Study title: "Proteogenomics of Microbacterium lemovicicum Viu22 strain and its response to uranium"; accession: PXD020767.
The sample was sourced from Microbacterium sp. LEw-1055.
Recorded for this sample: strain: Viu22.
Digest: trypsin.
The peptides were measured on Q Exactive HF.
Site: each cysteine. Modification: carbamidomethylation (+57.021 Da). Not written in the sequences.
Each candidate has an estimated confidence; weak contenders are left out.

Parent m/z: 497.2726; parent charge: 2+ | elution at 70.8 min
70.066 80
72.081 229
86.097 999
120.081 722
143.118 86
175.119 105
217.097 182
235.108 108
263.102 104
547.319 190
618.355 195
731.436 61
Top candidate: FDLASTLAR
Certainty: almost certain
Mods: none | Molecular formula: C44H72N12O14 | Monoisotopic mass: 992.5291 Da | Mass error: +1.6 ppm | Intensity explained: 81% | Cleavages seen: 4 of 8 | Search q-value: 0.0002
Identified fragments:
- immonium L/I, 86.097
- immonium F, 120.081
- y1, 175.119
- a2, 235.108
- b2, 263.102
- y5, 547.319
- y6, 618.355
- y7, 731.436